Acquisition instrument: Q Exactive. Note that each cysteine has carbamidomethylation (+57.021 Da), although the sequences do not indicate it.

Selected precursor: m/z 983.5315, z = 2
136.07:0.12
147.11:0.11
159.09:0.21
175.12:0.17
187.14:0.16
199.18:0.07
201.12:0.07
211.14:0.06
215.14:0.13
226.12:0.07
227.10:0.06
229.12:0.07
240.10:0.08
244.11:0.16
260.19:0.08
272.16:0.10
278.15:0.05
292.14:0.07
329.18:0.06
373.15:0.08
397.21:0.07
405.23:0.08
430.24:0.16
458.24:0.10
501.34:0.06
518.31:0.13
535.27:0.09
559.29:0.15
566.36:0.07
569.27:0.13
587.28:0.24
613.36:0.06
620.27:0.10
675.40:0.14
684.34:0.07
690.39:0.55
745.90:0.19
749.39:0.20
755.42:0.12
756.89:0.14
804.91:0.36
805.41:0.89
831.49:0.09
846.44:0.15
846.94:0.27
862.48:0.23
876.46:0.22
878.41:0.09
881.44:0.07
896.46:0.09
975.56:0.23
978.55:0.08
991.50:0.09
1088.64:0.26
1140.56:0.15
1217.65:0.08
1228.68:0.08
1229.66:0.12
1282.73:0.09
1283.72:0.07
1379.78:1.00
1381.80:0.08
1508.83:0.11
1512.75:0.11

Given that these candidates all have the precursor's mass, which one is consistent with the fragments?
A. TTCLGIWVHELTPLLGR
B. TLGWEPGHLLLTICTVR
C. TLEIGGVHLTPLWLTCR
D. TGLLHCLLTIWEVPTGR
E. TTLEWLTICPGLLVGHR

Candidate B: TLGWEPGHLLLTICTVR. Matched ions (b and y): 4 for A, 22 for B, 5 for C, 4 for D and 2 for E.

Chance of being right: 0.99
Peak annotations:
175.12  y1
535.27  y4
749.39  y6
862.48  y7
975.56  y8
1088.64  y9
613.36  y10++
1282.73  y11
1379.78  y12
690.39  y12++
1508.83  y13
876.46  y15++
215.14  b2
272.16  b3
458.24  b4
587.28  b5
684.34  b6
878.41  b8
991.50  b9
1217.65  b11
846.94  b15++
896.46  b16++
745.90  y13-H2O++
569.27  b5-H2O
187.14  a2
430.24  a4
559.29  a5
201.12  internal-TV
227.10  internal-EP
244.11  internal-GW
292.14  internal-PGH
373.15  internal-GWE
405.23  internal-PGHL
518.31  internal-PGHLL
159.09  imm W
1283.72  y11 M+1